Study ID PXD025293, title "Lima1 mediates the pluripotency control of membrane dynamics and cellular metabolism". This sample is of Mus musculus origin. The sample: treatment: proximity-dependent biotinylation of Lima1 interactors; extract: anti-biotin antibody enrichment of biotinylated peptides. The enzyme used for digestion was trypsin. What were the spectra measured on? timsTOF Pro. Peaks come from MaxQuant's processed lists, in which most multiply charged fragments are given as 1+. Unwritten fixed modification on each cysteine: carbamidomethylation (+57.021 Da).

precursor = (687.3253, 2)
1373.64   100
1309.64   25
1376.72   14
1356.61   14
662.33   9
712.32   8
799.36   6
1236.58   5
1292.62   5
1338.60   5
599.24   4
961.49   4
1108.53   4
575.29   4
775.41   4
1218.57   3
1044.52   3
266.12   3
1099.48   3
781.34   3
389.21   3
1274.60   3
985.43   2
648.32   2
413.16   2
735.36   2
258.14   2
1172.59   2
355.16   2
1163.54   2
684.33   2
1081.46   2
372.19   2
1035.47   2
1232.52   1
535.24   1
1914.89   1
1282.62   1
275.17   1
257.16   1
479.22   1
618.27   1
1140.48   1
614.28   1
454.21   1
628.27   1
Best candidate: HQM[Oxidation]WLSWNQK
Certainty: 0.99
PTMs: oxidation on M3; Monoisotopic mass: 1372.6346 Da; Mass error: +1.0 ppm; Share of listed intensity explained: 72%; Cleavages seen: 9 of 9; Taxon: Mus musculus; Measured neutral mass: 1372.636 Da
Fragment ions: 275.17 y2 +QK, 389.21 y3 +N, 575.29 y4 +W, 662.33 y5 +S, 775.41 y6 +L, 961.49 y7 +W, 1108.53 y8 +M[Oxidation], 1236.58 y9 +Q, 266.12 b2 +HQ, 413.16 b3 +M[Oxidation], 599.24 b4 +W, 712.32 b5 +L, 799.36 b6 +S, 985.43 b7 +W, 1099.48 b8 +N, 614.28 b9^2 +Q, 257.16 y2-18, 258.14 y2-17, 372.19 y3-17, 1044.52 y8-64, 1172.59 y9-64, 1218.57 y9-18, 535.24 b4-64, 648.32 b5-64, 735.36 b6-64, 781.34 b6-18, 1035.47 b8-64, 1081.46 b8-18, 1163.54 b9-64, 684.33 a5, 1373.64 p